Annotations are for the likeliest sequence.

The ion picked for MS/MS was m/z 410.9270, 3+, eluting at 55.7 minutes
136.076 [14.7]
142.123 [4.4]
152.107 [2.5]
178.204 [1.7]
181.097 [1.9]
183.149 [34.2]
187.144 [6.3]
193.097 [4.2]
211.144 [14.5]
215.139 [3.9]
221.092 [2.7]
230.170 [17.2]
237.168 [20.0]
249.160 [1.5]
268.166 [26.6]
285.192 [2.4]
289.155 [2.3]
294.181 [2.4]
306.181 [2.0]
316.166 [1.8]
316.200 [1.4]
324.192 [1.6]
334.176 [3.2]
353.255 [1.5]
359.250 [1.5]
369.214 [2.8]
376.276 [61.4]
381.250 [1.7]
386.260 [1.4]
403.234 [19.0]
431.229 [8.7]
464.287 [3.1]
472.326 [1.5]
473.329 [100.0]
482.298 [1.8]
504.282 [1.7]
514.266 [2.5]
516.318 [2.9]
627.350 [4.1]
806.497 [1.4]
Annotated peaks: 136.08 (Y immonium), 183.15 (PI-CO internal), 187.14 (a2), 193.10 (GY-CO internal), 211.14 (PI internal), 215.14 (b2), 221.09 (GY internal), 230.17 (intact tag), 237.17 (y2++), 268.17 (PIG internal), 294.18 (b3-H2O), 334.18 (IGY internal), 359.25 (y1-NH3), 369.21 (TPIG internal), 376.28 (y1), 431.23 (PIGY internal), 464.29 (b5-H2O), 473.33 (y2), 482.30 (b5), 627.35 (b6-H2O), 806.50 (y5)
Suggested sequence: LTPIGYIPK[TMT6plex] - secure, 99%
Elemental formula: C57[13C]4H100N11[15N]O14
Theoretical neutral mass: 1229.7587 Da
Error: +0.4 ppm
Explained intensity: 86%
Bond coverage: 5 of 8
Source protein: Phosphoenolpyruvate carboxykinase, cytosolic [GTP] (Pck1, Q9Z2V4)
Protein positions: 552-560

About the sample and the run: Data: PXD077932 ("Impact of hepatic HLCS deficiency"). Origin (species): Mus musculus. Conditions of this sample: run type: fraction series; material: liver; genotype: Hlcs floxed; time: 24 h fasted; tmt mix: eGFP-injected control and iCre-injected Hlcs liver knockout; fraction: 7. The protease used was trypsin. Spectra from Orbitrap Fusion Lumos, fragmentation method HCD.